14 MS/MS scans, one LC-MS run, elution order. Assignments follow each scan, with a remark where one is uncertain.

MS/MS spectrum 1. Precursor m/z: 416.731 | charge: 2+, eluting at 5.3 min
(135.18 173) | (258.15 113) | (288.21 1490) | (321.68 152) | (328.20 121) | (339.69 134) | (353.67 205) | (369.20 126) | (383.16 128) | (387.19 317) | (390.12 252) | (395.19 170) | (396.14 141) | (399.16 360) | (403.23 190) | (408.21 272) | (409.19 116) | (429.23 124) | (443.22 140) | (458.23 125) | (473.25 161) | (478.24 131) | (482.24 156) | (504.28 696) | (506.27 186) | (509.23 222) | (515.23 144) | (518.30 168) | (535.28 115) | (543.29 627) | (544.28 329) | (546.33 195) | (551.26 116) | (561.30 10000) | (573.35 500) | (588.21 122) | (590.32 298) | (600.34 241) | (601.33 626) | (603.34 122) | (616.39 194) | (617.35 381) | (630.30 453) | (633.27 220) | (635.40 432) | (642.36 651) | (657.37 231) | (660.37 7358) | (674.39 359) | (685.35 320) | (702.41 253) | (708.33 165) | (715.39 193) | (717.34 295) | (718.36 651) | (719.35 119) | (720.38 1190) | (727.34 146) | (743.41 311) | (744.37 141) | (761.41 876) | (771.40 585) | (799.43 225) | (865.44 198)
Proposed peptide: ATVGTDIR
Est. probability: 98%
Close rivals: nothing close
Calculated mass: 831.4450 Da
Bonds covered: 6 of 7
Peak annotations: 288.21 is y2+, 403.23 is y3+, 504.28 is y4+, 561.30 is y5+, 660.37 is y6+, 761.41 is y7+, 543.29 is y5-H2O+, 544.28 is y5-NH3+, 642.36 is y6-H2O+, 321.68 is y6-H2O++, 743.41 is y7-H2O+, 408.21 is p-NH3++

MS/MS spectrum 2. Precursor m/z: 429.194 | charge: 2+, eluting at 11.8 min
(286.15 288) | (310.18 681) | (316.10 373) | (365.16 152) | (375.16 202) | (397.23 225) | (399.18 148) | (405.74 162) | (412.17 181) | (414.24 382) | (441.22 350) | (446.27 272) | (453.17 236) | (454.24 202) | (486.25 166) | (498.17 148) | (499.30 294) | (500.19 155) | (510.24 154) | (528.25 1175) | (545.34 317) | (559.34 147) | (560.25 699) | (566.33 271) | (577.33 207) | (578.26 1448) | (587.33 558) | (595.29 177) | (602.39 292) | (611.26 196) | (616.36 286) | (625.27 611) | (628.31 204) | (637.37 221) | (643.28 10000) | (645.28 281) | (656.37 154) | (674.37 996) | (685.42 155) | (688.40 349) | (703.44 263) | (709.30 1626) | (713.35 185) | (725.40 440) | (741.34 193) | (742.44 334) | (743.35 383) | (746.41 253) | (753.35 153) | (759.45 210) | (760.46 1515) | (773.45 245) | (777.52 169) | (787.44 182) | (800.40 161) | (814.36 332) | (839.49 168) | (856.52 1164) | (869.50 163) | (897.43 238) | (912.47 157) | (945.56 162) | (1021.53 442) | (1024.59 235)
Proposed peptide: DVDSMYK
Est. probability: 70%
Close rivals: another sequence or form (30%)
Peak annotations: 310.18 is y2+, 441.22 is y3+, 528.25 is y4+, 643.28 is y5+, 510.24 is y4-H2O+, 625.27 is y5-H2O+

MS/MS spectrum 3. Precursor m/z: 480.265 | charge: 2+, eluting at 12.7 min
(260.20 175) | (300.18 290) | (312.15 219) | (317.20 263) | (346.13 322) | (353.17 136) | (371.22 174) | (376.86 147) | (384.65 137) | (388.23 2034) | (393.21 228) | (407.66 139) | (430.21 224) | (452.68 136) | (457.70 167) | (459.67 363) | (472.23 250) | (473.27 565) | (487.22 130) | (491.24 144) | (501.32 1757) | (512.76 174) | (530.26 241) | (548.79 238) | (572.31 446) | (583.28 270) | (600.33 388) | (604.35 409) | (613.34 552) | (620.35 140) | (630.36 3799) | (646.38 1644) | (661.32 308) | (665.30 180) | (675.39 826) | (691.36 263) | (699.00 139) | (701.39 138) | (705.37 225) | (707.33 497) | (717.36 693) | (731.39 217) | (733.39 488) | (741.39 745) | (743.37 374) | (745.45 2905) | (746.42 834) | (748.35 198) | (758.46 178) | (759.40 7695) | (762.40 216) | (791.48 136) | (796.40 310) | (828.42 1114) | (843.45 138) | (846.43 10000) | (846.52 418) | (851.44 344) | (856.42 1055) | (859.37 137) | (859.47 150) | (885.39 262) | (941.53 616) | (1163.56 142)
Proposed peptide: LSEELAAAR
Est. probability: 95%
Close rivals: nothing close
Calculated mass: 958.5084 Da
Bonds covered: 5 of 8
Peak annotations: 388.23 is y4+, 501.32 is y5+, 630.36 is y6+, 759.40 is y7+, 846.43 is y8+, 741.39 is y7-H2O+, 828.42 is y8-H2O+, 346.13 is SEE internal

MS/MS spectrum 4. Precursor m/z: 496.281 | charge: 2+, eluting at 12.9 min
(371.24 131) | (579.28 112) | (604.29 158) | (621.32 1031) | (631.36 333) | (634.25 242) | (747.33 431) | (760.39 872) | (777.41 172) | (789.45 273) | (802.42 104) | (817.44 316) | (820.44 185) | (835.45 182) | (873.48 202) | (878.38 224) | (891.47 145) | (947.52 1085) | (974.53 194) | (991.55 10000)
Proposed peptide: TIRPYWR
Est. probability: 85%
Close rivals: TLRPYWR (5%)
Mass alone cannot separate the I and L versions.
Calculated mass: 990.5399 Da
Bonds covered: 4 of 6
Peak annotations for the leading candidate: 621.32 is y4+, 777.41 is y5+, 371.24 is b3+, 631.36 is b5+, 817.44 is b6+, 604.29 is y4-NH3+, 760.39 is y5-NH3+, 873.48 is y6-NH3+, 991.55 is p+

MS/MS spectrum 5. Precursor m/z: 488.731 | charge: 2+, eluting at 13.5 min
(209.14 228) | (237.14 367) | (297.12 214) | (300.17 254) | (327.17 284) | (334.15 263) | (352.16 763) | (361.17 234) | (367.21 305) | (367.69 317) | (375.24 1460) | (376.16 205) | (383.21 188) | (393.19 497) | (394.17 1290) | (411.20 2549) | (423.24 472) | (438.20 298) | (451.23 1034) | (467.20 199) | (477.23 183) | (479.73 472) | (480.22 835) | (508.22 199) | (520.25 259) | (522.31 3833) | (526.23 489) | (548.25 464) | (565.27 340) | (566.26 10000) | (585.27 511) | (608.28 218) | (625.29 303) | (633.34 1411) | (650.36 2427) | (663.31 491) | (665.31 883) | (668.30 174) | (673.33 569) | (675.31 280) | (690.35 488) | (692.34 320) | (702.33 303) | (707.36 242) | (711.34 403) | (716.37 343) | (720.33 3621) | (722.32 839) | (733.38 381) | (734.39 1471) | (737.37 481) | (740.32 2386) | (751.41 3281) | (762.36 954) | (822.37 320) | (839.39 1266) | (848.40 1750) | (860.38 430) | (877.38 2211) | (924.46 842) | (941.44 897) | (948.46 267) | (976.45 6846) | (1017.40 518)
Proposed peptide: none found

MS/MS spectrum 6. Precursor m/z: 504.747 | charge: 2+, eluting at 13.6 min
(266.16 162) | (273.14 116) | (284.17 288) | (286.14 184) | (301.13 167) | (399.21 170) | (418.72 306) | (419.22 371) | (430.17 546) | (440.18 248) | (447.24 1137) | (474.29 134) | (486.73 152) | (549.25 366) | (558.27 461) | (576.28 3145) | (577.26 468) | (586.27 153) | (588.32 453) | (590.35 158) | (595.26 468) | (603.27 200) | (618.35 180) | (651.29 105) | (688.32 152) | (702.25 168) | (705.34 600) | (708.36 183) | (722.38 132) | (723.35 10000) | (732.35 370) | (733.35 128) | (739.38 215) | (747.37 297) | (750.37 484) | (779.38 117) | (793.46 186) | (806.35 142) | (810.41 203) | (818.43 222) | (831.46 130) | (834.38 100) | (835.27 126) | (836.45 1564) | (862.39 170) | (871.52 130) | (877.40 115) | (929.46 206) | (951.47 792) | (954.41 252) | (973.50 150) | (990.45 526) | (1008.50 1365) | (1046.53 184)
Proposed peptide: GDIFEYHK
Est. probability: 98%
Close rivals: nothing close
Calculated mass: 1007.4712 Da
Bonds covered: 6 of 7
Peak annotations: 284.17 is y2+, 447.24 is y3+, 576.28 is y4+, 723.35 is y5+, 836.45 is y6+, 418.72 is y6++, 951.47 is y7+, 286.14 is b3+, 266.16 is y2-H2O+, 558.27 is y4-H2O+, 705.34 is y5-H2O+, 818.43 is y6-H2O+, 273.14 is YH-CO internal, 301.13 is YH internal, 430.17 is EYH internal, 440.18 is FEY internal

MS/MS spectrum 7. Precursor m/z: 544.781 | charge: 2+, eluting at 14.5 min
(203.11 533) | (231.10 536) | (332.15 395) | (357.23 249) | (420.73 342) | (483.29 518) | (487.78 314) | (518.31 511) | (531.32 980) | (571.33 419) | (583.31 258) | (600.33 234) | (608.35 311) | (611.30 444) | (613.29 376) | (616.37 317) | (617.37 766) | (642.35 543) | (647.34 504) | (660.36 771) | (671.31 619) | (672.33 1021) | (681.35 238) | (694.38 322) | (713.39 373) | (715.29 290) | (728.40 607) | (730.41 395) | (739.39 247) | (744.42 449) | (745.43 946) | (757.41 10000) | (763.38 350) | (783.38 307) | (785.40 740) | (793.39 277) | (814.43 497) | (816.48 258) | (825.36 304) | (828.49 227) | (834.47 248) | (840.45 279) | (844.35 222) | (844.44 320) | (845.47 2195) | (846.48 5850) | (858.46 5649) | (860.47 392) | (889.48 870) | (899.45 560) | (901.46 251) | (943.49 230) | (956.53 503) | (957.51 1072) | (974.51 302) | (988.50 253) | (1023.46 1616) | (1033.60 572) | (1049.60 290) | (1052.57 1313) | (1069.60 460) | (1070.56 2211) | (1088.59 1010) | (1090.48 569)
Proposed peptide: TETPEGLDVK
Est. probability: 70%
Close rivals: another sequence or form (30%)
Peak annotations: 531.32 is y5+, 660.36 is y6+, 757.41 is y7+, 858.46 is y8+, 231.10 is b2+, 332.15 is b3+, 642.35 is y6-H2O+, 840.45 is y8-H2O+, 420.73 is y8-H2O++, 825.36 is b8-H2O+

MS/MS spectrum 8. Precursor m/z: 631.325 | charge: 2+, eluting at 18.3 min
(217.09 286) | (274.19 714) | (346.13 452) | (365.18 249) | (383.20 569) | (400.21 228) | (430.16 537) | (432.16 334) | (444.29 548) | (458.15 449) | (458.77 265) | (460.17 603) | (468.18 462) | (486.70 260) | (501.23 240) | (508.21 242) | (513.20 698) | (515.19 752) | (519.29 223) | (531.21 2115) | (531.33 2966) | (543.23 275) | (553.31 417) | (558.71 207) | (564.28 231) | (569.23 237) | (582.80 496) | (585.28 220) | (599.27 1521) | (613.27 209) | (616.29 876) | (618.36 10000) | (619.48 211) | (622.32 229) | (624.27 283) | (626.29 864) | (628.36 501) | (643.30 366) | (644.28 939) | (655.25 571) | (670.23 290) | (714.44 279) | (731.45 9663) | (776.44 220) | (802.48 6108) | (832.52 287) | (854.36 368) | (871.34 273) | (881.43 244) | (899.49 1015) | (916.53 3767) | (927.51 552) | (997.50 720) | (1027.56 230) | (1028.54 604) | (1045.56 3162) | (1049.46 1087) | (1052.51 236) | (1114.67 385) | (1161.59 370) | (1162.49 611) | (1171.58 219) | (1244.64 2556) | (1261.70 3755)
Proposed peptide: not identified

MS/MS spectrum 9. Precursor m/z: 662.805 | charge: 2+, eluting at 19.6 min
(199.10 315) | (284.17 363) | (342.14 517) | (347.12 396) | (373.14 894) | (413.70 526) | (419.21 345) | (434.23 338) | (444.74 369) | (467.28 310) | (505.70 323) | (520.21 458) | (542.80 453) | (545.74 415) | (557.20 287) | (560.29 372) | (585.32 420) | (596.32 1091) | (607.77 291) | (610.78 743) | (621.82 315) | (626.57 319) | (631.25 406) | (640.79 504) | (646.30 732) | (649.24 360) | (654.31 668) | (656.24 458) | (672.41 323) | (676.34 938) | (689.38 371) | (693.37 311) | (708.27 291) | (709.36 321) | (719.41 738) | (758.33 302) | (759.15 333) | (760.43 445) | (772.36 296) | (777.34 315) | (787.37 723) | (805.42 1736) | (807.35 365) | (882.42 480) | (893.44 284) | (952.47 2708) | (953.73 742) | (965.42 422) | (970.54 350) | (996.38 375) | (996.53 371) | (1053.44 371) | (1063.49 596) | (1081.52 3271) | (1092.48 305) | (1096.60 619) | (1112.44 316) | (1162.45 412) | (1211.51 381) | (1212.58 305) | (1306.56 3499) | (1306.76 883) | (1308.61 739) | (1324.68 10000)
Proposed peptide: NEEFEEIAESK
Est. probability: 65%
Close rivals: another sequence or form (35%)
Peak annotations: 434.23 is y4+, 676.34 is y6+, 952.47 is y8+, 1081.52 is y9+, 520.21 is b4+, 649.24 is b5+, 787.37 is y7-H2O+, 1063.49 is y9-H2O+

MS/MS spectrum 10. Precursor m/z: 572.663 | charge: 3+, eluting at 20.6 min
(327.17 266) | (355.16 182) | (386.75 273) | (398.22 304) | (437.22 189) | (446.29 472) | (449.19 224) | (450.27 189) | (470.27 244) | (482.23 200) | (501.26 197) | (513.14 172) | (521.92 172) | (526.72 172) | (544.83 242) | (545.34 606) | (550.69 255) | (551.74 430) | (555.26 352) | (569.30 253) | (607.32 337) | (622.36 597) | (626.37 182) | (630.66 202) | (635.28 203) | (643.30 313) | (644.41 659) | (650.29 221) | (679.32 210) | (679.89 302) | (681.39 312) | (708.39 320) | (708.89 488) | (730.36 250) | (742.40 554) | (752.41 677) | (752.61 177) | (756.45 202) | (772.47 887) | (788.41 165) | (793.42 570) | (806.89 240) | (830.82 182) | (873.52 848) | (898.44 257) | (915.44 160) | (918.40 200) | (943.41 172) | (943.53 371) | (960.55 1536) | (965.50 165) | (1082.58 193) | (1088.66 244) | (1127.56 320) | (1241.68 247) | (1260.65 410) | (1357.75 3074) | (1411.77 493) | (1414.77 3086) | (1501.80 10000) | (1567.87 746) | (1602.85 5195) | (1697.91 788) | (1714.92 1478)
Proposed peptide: unassigned
Some peaks fit a peptide that may have been co-isolated: ITSGPGDKPQITVQFK [z=3] - 960.55 is y8+, 1357.75 is y12+, 1414.77 is y13+, 1501.80 is y14+, 1602.85 is y15+

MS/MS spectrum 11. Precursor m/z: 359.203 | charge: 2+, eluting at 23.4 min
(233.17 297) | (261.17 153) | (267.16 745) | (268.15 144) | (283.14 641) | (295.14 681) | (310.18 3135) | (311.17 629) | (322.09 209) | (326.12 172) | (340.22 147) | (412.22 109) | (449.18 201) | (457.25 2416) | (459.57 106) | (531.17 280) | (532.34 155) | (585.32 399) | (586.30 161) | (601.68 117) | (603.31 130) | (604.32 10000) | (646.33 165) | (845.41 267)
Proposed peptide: no reliable match

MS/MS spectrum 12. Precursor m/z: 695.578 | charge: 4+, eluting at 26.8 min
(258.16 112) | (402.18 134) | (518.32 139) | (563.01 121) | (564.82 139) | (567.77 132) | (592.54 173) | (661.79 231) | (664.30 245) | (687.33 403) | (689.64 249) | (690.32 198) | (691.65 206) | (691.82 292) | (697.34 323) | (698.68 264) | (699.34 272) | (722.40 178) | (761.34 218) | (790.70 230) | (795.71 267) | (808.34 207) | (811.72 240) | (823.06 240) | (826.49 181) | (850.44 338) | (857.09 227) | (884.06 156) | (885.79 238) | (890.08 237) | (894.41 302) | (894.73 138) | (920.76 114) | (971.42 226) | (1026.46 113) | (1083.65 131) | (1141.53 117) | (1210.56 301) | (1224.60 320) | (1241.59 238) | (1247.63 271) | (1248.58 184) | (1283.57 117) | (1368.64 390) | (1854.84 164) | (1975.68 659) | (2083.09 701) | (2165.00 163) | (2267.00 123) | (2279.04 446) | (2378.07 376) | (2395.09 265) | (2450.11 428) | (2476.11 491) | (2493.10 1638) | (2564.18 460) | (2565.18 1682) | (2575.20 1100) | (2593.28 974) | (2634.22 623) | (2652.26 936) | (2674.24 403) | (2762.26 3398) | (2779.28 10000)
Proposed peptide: unidentified

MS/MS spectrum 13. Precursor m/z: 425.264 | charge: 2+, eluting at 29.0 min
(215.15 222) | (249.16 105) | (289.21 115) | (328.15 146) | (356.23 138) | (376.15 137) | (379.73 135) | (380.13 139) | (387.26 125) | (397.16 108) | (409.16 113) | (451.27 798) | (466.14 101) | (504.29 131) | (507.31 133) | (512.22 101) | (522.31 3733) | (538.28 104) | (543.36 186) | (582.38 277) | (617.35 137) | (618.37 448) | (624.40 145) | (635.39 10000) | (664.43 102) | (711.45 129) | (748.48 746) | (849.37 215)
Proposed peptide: TLLAYLR
Est. probability: 85%
Close rivals: another sequence or form (15%)
Calculated mass: 848.5120 Da
Bonds covered: 4 of 6
Peak annotations: 451.27 is y3+, 522.31 is y4+, 635.39 is y5+, 748.48 is y6+, 504.29 is y4-H2O+, 618.37 is y5-NH3+

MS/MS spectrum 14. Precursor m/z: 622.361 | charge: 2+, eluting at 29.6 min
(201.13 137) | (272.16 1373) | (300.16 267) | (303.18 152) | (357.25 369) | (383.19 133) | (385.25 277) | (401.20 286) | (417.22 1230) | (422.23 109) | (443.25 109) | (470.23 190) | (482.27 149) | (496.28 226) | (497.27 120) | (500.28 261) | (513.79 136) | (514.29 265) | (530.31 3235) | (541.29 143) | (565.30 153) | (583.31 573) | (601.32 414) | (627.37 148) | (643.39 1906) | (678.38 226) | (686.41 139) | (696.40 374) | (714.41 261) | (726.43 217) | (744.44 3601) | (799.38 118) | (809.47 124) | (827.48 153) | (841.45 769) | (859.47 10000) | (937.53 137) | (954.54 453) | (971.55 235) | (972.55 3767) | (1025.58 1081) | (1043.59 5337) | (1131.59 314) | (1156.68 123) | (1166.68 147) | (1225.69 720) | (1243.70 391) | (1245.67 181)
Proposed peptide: none found

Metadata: Origin (species): Phytophthora nicotianae. Sample conditions: material: zoospore flagella membrane fraction; time: zoospore stage; medium: V8 liquid medium, then 2% water agar for 7 days, zoospores released in water; extract: membrane-enriched (Mem-PER), SDS-PAGE gel band in-gel tryptic digest. Proteins were cut into peptides with trypsin. Spectra from timsTOF Pro.